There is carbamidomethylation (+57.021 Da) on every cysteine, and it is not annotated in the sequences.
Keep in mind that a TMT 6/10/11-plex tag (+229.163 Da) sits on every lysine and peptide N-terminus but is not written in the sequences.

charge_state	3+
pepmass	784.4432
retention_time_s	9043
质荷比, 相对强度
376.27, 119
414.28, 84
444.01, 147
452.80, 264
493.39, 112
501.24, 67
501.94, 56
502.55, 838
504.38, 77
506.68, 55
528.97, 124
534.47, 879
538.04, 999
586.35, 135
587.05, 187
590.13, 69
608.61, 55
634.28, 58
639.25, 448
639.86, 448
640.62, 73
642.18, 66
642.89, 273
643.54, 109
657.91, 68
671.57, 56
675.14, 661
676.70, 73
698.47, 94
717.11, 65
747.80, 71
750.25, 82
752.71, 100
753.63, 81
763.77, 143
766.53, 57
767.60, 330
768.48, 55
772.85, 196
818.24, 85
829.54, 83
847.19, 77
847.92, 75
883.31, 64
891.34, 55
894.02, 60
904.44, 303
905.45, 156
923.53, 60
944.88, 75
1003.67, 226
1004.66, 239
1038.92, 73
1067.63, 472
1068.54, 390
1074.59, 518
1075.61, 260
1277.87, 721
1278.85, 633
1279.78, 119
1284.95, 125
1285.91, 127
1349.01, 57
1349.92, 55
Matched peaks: 1067.63 y9; 534.47 y9^2; 1277.87 y11; 639.86 y11^2; 675.14 y12^2; 818.24 y15^2; 414.28 b2; 501.24 b3; 904.44 b8; 452.80 b8^2; 1003.67 b9; 502.55 b9^2; 1074.59 b10; 538.04 b10^2; 586.35 b11^2; 1284.95 b12; 642.89 b12^2; 1038.92 b19^2; 698.47 b6-H2O; 829.54 b7-H2O; 528.97 b10-H2O^2; 905.45 b8 isotope; 1068.54 y9 isotope; 1075.61 b10 isotope; 1278.85 y11 isotope
Peptide call: LASGGTMGVAPLPPVWAQLTR (prob. 90%)
Modified residues: only the fixed ones; Formula: C104[13C]4H176N27[15N]O28S; Matched intensity: 69%; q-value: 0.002; Source protein: Sperm flagellar protein 2 (PAPYR_6105, A0ABQ8UKY8); Location: 1578-1598; Species: Paratrimastix pyriformis; Order taken from the database: L1-A2, G4-T6, M7-G8, P13-L19, T20-R21

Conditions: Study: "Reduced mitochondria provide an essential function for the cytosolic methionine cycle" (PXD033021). The sample was taken from Paratrimastix pyriformis. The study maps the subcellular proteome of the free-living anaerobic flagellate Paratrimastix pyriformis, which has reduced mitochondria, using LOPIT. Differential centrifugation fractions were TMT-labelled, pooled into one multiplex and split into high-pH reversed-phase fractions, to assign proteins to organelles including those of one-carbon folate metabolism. Cleaved with trypsin. Fragment spectra were generated by CID and measured on Orbitrap Fusion. MS2 resolution: low (0.5 m/z tolerance).